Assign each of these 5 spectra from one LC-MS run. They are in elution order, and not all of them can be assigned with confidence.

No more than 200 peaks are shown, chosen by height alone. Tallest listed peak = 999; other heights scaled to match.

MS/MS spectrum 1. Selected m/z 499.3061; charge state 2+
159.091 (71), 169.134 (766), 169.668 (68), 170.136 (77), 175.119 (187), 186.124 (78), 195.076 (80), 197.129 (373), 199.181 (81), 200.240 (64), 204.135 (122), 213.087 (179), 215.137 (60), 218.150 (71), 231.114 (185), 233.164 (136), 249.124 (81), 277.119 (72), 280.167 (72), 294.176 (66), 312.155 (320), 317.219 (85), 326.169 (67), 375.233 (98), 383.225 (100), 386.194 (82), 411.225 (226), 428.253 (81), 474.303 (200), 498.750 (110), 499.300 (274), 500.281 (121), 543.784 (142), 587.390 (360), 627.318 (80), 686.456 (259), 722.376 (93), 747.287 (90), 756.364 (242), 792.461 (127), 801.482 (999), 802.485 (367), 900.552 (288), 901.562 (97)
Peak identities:
175.119  y1
375.233  y3
474.303  y4
587.390  y5
686.456  y6
801.482  y7
900.552  y8
197.129  b2
312.155  b3
411.225  b4
169.134  a2
170.136  a2 isotope
802.485  y7 isotope
901.562  y8 isotope
Sequence: PVDVLVISR, probability 99%
Elemental formula: C45H80N12O13
Share of listed intensity explained: 59%
Protein's organism: Aquifex aeolicus
Specificity: one end was not made by the enzyme

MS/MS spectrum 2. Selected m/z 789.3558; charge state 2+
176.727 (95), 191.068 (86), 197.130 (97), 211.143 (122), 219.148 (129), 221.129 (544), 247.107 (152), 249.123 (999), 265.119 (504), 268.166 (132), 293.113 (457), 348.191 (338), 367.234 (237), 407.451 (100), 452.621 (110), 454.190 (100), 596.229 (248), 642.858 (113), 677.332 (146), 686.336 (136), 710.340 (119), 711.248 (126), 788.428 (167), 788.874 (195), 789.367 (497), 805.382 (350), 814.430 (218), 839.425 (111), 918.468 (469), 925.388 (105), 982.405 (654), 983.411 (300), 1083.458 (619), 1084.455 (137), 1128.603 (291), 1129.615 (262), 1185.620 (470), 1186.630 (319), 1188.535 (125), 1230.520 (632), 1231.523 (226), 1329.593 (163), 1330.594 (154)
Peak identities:
596.229  y4
711.248  y5
925.388  y7
982.405  y8
1083.458  y9
1230.520  y10
1329.593  y11
249.123  b2
348.191  b3
454.190  y7-H2O++
221.129  a2
983.411  y8 isotope
1084.455  y9 isotope
1231.523  y10 isotope
1330.594  y11 isotope
Sequence: TFVFTGTLDC(cam)C(cam)SR(me), probability 70% / TFVFTGTLD(me)C(cam)C(cam)SR, probability 15%
The peaks do not settle the modification site.
Protein's organism: Aquifex aeolicus

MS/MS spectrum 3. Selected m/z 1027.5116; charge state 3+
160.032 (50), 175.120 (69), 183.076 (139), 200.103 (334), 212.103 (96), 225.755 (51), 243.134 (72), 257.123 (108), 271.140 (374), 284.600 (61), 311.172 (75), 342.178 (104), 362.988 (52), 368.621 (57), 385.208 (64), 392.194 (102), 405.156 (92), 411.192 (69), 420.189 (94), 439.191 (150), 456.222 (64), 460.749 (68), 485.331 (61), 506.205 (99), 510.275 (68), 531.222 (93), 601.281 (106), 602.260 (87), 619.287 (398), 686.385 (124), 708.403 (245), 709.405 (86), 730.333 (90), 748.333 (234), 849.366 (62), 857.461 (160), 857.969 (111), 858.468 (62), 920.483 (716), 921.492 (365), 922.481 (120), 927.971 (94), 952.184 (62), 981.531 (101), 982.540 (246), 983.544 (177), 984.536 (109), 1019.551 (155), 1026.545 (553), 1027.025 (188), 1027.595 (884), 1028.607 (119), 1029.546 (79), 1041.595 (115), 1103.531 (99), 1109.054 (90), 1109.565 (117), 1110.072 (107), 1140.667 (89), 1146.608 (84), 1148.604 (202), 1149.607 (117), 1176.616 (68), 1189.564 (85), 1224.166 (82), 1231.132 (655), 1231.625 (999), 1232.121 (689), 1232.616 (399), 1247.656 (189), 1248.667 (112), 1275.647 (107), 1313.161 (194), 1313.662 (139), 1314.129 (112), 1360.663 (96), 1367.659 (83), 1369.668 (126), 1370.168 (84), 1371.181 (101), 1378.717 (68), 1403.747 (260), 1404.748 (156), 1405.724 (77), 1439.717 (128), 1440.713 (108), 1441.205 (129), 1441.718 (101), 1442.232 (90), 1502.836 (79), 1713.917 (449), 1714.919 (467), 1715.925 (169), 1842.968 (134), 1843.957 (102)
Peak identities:
708.403  y5
920.483  y7
460.749  y7++
1019.551  y8
510.275  y8++
1148.604  y9
1247.656  y10
1403.747  y12
1502.836  y13
1713.917  y15
857.461  y15++
1842.968  y16
1109.054  y19++
1231.132  y21++
1369.668  y23++
200.103  b2
271.140  b3
342.178  b4
456.222  b5
619.287  b6
1360.663  y23-H2O++
183.076  b2-NH3
439.191  b5-NH3
601.281  b6-H2O
602.260  b6-NH3
212.103  int(PN)
243.134  int(IE)
257.123  int(AAN)
311.172  int(PNV)
385.208  int(GVVE)
405.156  int(PFC(cam))
420.189  int(AANY)
506.205  int(PFC(cam)T)
748.333  int(PFC(cam)TIE)
709.405  y5 isotope
857.969  y15++ isotope
858.468  y15++ 2nd isotope
921.492  y7 isotope
1109.565  y19++ isotope
1110.072  y19++ 2nd isotope
1149.607  y9 isotope
1231.625  y21++ isotope
1232.121  y21++ 2nd isotope
1232.616  y21++ 3rd isotope
1248.667  y10 isotope
1370.168  y23++ isotope
1404.748  y12 isotope
1714.919  y15 isotope
1715.925  y15 2nd isotope
1843.957  y16 isotope
Sequence: AQAANYPFC(cam)TIEPNVGVVEVPDERLYK at M+1, probability 99%
Elemental formula: C138H211N35O43S
Share of listed intensity explained: 65%
Protein's organism: Aquifex aeolicus

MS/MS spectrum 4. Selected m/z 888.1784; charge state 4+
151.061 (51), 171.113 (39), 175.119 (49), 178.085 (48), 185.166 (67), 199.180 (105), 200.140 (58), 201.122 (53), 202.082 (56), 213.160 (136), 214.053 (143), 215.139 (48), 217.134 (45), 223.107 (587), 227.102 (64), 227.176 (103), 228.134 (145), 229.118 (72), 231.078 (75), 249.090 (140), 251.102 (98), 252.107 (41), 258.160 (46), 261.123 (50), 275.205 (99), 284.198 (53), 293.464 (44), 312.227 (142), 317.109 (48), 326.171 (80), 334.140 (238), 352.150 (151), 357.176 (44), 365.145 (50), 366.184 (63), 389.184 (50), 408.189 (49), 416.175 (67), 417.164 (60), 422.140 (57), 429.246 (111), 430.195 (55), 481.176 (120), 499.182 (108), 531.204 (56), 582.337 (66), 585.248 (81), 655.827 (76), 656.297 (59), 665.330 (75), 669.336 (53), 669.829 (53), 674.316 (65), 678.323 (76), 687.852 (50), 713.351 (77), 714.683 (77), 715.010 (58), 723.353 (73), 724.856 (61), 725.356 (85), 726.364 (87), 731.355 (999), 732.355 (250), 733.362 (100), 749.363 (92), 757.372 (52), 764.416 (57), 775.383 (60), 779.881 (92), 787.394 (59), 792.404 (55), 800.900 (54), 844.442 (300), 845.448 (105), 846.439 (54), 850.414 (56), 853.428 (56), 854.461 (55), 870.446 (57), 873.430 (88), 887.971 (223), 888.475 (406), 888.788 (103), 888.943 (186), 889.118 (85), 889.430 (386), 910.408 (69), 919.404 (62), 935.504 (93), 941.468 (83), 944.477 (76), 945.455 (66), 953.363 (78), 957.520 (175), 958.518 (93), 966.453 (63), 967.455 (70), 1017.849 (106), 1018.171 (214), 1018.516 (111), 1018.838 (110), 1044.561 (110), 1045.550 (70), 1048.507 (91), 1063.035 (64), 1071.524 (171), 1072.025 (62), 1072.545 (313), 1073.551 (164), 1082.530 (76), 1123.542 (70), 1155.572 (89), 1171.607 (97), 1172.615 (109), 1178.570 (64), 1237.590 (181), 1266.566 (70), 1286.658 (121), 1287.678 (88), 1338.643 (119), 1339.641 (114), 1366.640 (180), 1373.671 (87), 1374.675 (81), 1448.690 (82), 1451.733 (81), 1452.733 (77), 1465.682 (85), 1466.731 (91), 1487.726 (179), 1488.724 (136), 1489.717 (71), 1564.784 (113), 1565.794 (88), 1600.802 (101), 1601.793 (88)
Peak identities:
275.205  y2
731.355  y6
366.184  y6++
844.442  y7
957.520  y8
1072.545  y9
1171.607  y10
1286.658  y11
1373.671  y12
1487.726  y13
1600.802  y14
800.900  y14++
251.102  b2
352.150  b3
499.182  b4
713.351  y6-H2O
357.176  y6-H2O++
792.404  y14-NH3++
334.140  b3-H2O
481.176  b4-H2O
966.453  b17-NH3++
1123.542  b20-NH3++
223.107  a2
317.109  int(NSD)
326.171  int(IPD)
408.189  int(PFY)
416.175  int(NSDV)
417.164  int(SDVD)
430.195  int(INSD)
585.248  int(PDEDK)
665.330  int(PFYSGL)
252.107  b2 isotope
732.355  y6 isotope
733.362  y6 2nd isotope
845.448  y7 isotope
958.518  y8 isotope
1073.551  y9 isotope
1172.615  y10 isotope
1374.675  y12 isotope
1488.724  y13 isotope
1489.717  y13 2nd isotope
1601.793  y14 isotope
Sequence: SYTM(ox)PFYSGLKENGMIIINSDVDIIPDEDKK at M+1, probability 45% / SYTMPFYSGLKEN(deam)GM(ox)IIINSDVDIIPDEDKK, probability 40%
Protein's organism: Aquifex aeolicus

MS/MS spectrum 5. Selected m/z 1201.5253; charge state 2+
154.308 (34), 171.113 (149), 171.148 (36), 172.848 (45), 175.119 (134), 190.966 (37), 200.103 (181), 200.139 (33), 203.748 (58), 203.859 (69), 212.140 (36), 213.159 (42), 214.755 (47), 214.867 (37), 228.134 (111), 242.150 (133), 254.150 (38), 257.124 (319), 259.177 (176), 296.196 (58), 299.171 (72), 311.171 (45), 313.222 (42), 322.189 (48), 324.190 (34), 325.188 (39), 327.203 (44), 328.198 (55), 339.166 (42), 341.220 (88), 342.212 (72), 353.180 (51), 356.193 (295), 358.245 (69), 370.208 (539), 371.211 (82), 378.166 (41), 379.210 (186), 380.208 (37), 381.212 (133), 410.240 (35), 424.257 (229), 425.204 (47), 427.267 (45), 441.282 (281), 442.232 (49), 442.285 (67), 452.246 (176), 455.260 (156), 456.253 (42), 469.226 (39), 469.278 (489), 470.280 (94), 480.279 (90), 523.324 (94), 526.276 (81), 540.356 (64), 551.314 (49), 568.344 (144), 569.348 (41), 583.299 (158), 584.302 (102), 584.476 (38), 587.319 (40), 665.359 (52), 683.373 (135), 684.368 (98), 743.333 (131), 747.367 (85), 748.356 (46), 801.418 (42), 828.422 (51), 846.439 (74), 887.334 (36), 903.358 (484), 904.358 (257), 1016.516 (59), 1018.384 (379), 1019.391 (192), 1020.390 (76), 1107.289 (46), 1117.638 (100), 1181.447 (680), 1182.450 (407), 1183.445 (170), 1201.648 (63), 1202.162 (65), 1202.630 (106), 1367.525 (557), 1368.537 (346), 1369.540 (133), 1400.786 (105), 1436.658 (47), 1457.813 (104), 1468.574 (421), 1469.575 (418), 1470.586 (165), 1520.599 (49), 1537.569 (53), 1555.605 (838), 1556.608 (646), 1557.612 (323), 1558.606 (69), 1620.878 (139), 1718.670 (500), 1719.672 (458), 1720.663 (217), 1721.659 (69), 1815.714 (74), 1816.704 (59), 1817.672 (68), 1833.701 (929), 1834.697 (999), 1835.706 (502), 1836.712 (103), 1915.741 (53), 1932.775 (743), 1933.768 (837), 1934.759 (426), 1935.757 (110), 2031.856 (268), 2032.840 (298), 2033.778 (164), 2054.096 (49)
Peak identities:
175.119  y1
322.189  y2
379.210  y3
526.276  y4
583.299  y5
743.333  y6
903.358  y7
1018.384  y8
1181.447  y9
1367.525  y10
1468.574  y11
1555.605  y12
1718.670  y13
1833.701  y14
1932.775  y15
171.113  b2
242.150  b3
370.208  b4
469.278  b5
568.344  b6
683.373  b7
846.439  b8
1915.741  y15-NH3
353.180  b4-NH3
452.246  b5-NH3
551.314  b6-NH3
665.359  b7-H2O
828.422  b8-H2O
342.212  a4
441.282  a5
200.103  int(AQ)
200.139  int(QV-CO)
228.134  int(QV)
257.124  int(GAQ)
299.171  int(AQV)
327.203  int(QVV)
356.193  int(GAQV)
378.166  int(VDY)
442.232  int(QVVD)
371.211  b4 isotope
442.285  a5 isotope
470.280  b5 isotope
569.348  b6 isotope
584.302  y5 isotope
904.358  y7 isotope
1019.391  y8 isotope
1020.390  y8 2nd isotope
1182.450  y9 isotope
1183.445  y9 2nd isotope
1368.537  y10 isotope
1369.540  y10 2nd isotope
1469.575  y11 isotope
1470.586  y11 2nd isotope
1556.608  y12 isotope
1557.612  y12 2nd isotope
1558.606  y12 3rd isotope
1719.672  y13 isotope
1720.663  y13 2nd isotope
1721.659  y13 3rd isotope
1834.697  y14 isotope
1835.706  y14 2nd isotope
1836.712  y14 3rd isotope
1933.768  y15 isotope
1934.759  y15 2nd isotope
1935.757  y15 3rd isotope
Sequence: LGAQVVDYSTWYDC(cam)C(cam)GFGFR at M+1, probability 99%
Elemental formula: C108H149N27O32S2
Share of listed intensity explained: 79%

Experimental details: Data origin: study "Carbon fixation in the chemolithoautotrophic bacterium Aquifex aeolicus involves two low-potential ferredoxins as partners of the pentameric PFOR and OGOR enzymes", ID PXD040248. Species of origin: Aquifex aeolicus. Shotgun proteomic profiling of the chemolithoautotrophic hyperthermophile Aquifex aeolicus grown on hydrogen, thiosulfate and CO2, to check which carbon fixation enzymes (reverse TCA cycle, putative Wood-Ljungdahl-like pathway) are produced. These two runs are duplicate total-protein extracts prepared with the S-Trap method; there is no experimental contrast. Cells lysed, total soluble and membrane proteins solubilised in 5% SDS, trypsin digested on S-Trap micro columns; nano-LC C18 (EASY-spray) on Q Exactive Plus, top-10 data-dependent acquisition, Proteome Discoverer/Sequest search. The sample: strain: VF5; material: cells; medium: SME mineral medium with H2/CO2 and thiosulfate; time: late exponential phase; extract: soluble fraction. Protease for the digest: trypsin. Fragmentation by HCD.